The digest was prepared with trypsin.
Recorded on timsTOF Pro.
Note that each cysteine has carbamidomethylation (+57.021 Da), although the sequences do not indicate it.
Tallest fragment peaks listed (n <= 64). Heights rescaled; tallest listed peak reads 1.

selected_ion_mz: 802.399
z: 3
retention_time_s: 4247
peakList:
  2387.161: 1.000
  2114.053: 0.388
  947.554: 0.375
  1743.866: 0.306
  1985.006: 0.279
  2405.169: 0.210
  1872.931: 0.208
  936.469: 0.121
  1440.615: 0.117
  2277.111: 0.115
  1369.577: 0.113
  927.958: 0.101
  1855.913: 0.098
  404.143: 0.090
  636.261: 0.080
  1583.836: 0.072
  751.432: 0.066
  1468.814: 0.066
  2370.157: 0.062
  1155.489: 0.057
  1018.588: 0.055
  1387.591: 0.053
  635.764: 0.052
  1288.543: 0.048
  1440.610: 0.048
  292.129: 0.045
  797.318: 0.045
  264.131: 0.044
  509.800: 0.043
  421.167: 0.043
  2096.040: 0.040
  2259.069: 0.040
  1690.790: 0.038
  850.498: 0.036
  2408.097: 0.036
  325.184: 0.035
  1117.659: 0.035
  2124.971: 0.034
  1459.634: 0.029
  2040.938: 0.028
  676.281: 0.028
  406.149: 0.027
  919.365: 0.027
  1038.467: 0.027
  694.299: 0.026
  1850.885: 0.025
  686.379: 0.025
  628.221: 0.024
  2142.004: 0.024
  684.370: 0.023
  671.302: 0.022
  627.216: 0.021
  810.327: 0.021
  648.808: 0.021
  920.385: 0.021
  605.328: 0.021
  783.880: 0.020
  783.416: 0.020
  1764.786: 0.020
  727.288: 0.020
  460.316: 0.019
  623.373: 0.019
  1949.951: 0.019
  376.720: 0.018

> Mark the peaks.
y4	460.316
y5 +Y	623.373
y6 +Q	751.432
y7 +V	850.498
y8 +P	947.554
y9 +A	1018.588
y9(2+)	509.800
y10 +V	1117.659
y13 +VHD	1468.814
y14 +D	1583.836
y15 +C	1743.866
y16(2+) +Q	936.469
y17 +L	1985.006
y18 +E	2114.053
y19 +Y	2277.111
b2 +QY	292.129
b3 +E	421.167
b11	1387.591
b11(2+)	694.299
b19	2259.069
y14-18(2+)	783.416
y16-17(2+)	927.958
y18-18	2096.040
b3-17	404.143
b7-18	919.365
b9-18	1155.489
b10-18(2+)	635.764
b11-18	1369.577
b12-18	1440.615
b15-18	1764.786
b17-18	2040.938
b18-18	2142.004
a2	264.131
parent	2405.169
int. PVQ	325.184
b10-18(2+) M+1	636.261

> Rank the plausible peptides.
QYELQCDVHDVAPVQYLTVK
Probability correct: 0.99

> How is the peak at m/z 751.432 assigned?
The peak at m/z 751.432 belongs to y6, i.e. the last 6 residues (QYLTVK), charge 1+.

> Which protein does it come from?
Hemicentin-1-like isoform X1 (LOC113095417, A0A6P6P804, Carassius auratus), residues 135 to 154; it is shared, with other genes numbering 16.

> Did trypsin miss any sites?
There are none.

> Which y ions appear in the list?
y4, y5, y6, y7, y8, y9, y10, y13, y14, y15, y16, y17, y18 and y19.